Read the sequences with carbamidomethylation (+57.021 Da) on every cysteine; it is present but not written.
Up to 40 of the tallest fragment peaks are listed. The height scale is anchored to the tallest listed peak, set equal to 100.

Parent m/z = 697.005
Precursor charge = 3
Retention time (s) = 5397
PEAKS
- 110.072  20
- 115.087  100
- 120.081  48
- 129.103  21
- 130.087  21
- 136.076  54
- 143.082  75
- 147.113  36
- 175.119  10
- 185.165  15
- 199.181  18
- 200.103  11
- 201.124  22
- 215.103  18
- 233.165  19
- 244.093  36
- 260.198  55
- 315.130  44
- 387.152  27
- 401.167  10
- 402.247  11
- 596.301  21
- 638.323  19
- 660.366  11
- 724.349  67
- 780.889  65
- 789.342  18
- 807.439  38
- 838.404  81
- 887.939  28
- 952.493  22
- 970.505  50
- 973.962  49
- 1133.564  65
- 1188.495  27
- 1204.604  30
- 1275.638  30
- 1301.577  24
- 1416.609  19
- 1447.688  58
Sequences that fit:
#1 AAGDVDIGDAAYYFERDIK	almost certain
Mods: none | Chemical formula: C93H137N23O32 | Matched intensity: 84% | Bond coverage: 14 of 18 | Protein's organism: Homo sapiens | Observed mass: 2087.993 Da
Peak labels:
- a(2), 115.087
- immonium F, 120.081
- y(1)-H2O, 129.103
- y(1)-NH3, 130.087
- immonium Y, 136.076
- b(2), 143.082
- y(1), 147.113
- b(3), 200.103
- internal-DV, 215.103
- internal-AGD, 244.093
- y(2), 260.198
- b(4), 315.130
- internal-GDVD, 387.152
- internal-DIGD, 401.167
- y(10) 2+, 638.323
- y(5), 660.366
- y(12) 2+, 724.349
- y(13) 2+, 780.889
- y(6), 807.439
- y(14) 2+, 838.404
- y(15) 2+, 887.939
- y(7)-H2O, 952.493
- y(7), 970.505
- y(17) 2+, 973.962
- y(8), 1133.564
- y(9), 1204.604
- y(10), 1275.638
- y(12), 1447.688

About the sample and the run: Organism(s): Homo sapiens. Conditions of this sample: material: saliva; clinical group: healthy. Digestion enzyme: trypsin. The fragmentation method was HCD.